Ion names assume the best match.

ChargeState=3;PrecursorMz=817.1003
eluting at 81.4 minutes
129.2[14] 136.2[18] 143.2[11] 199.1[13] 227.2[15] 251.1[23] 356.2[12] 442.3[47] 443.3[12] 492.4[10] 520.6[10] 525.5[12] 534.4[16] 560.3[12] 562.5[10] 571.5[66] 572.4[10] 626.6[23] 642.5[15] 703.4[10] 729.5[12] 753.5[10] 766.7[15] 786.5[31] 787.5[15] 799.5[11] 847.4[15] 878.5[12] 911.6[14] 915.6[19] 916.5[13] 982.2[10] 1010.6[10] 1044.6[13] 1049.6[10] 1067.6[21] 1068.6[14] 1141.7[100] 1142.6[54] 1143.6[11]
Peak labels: y4 (442.3), y6 (642.5), y7 (729.5), y8 (786.5), y9 (915.6), y10 (1044.6), y11 (1141.7), y11++ (571.5), b4++ (251.1), b8 (911.6), b9 (1010.6), b10 (1067.6), b10++ (534.4), b13++ (703.4), y11-H2O++ (562.5), y12-H2O++ (626.6), b3-NH3 (356.2), b10-H2O (1049.6), y4 iso1 (443.3), y8 iso1 (787.5), y9 iso1 (916.5), b10 iso1 (1068.6), y11 iso1 (1142.6)
Putative IDs: {"EQS[+27.9949]KPVTIVGLQPEEGSSIPGIR": "40%", "[+27.9949]-EQSKPVTIVGLQPEEGSSIPGIR": "35%", "EQSKPVT[+27.9949]IVGLQPEEGSSIPGIR": "10%", "something unlisted": "15%"}
The peaks do not settle the modification site.
Measured neutral mass: 2448.279 Da

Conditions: Proteins were proteolysed with trypsin. MS instrument: Orbitrap Fusion | fragmentation: HCD. MS2 resolution: low (0.5 m/z tolerance).